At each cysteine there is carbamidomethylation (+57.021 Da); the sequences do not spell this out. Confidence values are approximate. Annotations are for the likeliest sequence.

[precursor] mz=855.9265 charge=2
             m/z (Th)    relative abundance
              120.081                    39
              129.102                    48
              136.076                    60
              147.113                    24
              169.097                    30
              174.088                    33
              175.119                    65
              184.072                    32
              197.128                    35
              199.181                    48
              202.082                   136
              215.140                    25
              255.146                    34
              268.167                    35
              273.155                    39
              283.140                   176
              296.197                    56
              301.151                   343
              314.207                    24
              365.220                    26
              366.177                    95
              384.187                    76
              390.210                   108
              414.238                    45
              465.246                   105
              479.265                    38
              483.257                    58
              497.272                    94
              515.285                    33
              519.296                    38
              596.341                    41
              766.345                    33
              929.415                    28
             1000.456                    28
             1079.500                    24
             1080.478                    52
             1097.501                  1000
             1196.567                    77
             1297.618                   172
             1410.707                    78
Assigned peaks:
ion	m/z
y9+	1097.501
b3+	301.151
b3-H2O+	283.140
y11+	1297.618
b2+	202.082
y3+	390.210
b5-H2O+	497.272
y12+	1410.707
y10+	1196.567
y1+	175.119
imm(Y)	136.076
int(VIT-H2O)	296.197
y9-NH3+	1080.478
b4+	414.238
b6-H2O+	596.341
a3+	273.155
imm(F)	120.081
int(VPA)	268.167
int(VP)	197.128
a2+	174.088
y6+	766.345
b5+	515.285
b2-H2O+	184.072
int(PA)	169.097
y8+	1000.456
y7+	929.415
int(IT)	215.140
int(VIT)	314.207
y9-H2O+	1079.500
Candidate: NSVITVPAYFNDSQR (99%)
Mods: none
Elemental formula: C75H115N21O25
Theoretical neutral mass: 1709.8373 Da
Precursor mass error: +0.7 ppm
Explained intensity: 83%
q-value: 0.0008
Protein match: Stress-70 protein, mitochondrial (PAL_GLEAN10016815, L5JU93)
Order not shown by the fragments: N1-S2, F10-D12, S13-Q14

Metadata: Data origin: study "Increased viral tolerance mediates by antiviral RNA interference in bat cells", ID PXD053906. Sample species: Pteropus alecto. Sample conditions: strain: PaKi (bat kidney cell line); material: cell lysate immunoprecipitate; treatment: Sindbis virus (SINV-GFP) infection; dose: MOI 0.5; time: 24 h post infection; extract: J2 anti-dsRNA antibody pull-down. Proteolysis was carried out with trypsin. Acquired on Q Exactive HF with HCD.